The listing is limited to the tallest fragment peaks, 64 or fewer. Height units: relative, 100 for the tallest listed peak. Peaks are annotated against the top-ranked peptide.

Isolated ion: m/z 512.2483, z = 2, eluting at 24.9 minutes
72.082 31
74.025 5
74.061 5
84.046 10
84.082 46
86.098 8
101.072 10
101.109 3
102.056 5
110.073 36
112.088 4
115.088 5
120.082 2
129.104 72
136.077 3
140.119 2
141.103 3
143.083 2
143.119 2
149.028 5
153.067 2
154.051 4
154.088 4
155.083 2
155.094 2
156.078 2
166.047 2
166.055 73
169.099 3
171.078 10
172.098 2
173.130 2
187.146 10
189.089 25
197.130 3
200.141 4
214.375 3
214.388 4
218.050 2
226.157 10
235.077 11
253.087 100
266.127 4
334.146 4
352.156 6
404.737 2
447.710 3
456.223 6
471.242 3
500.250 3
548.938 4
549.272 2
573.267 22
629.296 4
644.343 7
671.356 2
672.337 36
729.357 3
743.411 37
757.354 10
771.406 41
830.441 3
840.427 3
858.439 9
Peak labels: y2 (253.087) | y1 (166.055) | b7 (771.406) | a7 (743.411) | b6 (672.337) | imm V (72.082) | y2-CH4SO (189.089) | b5 (573.267) | y2-H2O (235.077) | imm E-H2O (84.046) | b8 (858.439) | a6 (644.343) | y3 (352.156) | imm T (74.061) | imm E (102.056) | imm R-NH3 (112.088) | y3-H2O (334.146) | a8 (830.441) | b8-H2O (840.427)
Rank 1: RETGEVVSM(ox)
Posterior probability: 99%
Chemical formula: C40H70N12O17S
Theoretical neutral mass: 1022.4703 Da
Share of listed intensity explained: 57%
Bond coverage: 4 of 8
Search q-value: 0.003
From protein: A disintegrin and metalloproteinase with thrombospondin motifs 2 (ADAMTS2, O95450)
Residues: 662-670
Precursor neutral mass: 1022.482 Da
Stretches of unproven order: R1-E5

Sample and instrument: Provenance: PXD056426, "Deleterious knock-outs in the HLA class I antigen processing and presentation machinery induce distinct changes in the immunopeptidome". This one is from Homo sapiens. The study examines how knocking out single genes of the HLA class I antigen processing and presentation machinery (B2M, TAP1, TAP2, TAPBP, IRF2, PDIA3, ERAP1, GANAB, SPPL3, CANX, CALR) in isogenic HAP1 cells changes the presented immunopeptidome compared with wild type cells. Three biological replicates per clone were immunoprecipitated for HLA-I peptides and measured by DDA and DIA, alongside shotgun proteomics. Recorded for this sample: strain: HAP1; material: cultured cells; extract: HLA class I immunopeptides (W6/32 immunoprecipitation). Enzyme: none (no digestion step). Instrument: Q Exactive HF, HCD.